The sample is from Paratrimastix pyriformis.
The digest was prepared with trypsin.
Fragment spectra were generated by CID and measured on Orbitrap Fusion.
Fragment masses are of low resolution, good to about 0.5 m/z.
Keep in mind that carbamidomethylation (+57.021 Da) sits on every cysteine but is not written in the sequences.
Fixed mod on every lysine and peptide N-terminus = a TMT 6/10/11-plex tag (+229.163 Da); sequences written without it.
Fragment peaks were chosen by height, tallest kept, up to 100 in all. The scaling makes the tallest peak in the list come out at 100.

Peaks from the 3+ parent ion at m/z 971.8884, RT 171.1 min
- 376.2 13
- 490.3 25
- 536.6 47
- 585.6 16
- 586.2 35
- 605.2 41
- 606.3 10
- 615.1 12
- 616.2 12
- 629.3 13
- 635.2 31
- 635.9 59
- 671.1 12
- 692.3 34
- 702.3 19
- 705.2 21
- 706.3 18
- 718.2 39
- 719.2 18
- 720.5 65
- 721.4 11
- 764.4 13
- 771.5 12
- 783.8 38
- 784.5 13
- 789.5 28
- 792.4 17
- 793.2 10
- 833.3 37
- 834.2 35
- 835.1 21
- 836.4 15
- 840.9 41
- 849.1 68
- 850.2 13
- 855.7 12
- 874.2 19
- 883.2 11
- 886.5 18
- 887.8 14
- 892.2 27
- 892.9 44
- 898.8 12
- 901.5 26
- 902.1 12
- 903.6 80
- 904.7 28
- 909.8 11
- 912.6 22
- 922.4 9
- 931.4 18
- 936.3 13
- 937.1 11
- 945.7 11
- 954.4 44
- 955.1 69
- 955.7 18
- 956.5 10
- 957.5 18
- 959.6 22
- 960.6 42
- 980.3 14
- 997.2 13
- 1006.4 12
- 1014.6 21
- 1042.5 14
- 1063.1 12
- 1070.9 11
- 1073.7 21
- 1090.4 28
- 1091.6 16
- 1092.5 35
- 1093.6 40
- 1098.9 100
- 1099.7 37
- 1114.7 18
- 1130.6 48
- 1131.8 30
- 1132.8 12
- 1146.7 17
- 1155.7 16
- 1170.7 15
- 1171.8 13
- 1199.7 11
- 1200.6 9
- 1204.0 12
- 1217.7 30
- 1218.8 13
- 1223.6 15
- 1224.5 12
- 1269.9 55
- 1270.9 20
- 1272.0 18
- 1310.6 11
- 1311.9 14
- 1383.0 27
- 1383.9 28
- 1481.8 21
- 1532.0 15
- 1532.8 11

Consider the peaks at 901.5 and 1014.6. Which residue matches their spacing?
The gap is 113.1, which matches leucine or isoleucine (L/I), residue mass 113.1.

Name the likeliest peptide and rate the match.
YSGPAPVLGVVLGSGLSGVANAIDNK
Reliability: very strong, 99%
Also possible: none in contention

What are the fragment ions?
1098.9 -> b22++, 903.6 -> y6, 849.1 -> b16++, 720.5 -> b13++, 1269.9 -> b25++ or b11, 1130.6 -> y9, 892.9 -> b17++, 605.2 -> y3, 718.2 -> y4, 1217.7 -> y10 or y24++, 1131.8 -> y9 isotope, 904.7 -> y6 isotope, 1383.9 -> b12 isotope, 789.5 -> y5, 1383.0 -> b12, 901.5 -> b7, 490.3 -> y2, 705.2 -> b5, 1014.6 -> b8, 1073.7 -> y8, 957.5 -> y7-NH3, 719.2 -> y4 isotope, 886.5 -> y6-NH3, 792.4 -> b15++, 1532.0 -> y14, 1170.7 -> b10, 1171.8 -> b10 isotope, 376.2 -> y1, 997.2 -> b20-H2O++, 771.5 -> y5-H2O, 1006.4 -> b20++, 1063.1 -> b21++, 1532.8 -> y14 isotope, 1199.7 -> y10-H2O, 606.3 -> y3 isotope, 1200.6 -> y10-H2O isotope

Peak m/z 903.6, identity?
m/z 903.6 is due to y6, that is, the last 6 residues (NAIDNK), charge 1+.

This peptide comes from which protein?
Purine nucleoside phosphorylase (PAPYR_1748, A0ABQ8UR69), residues 25 to 50.

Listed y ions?
y1, y2, y3, y4, y5, y6, y8, y9 and y14.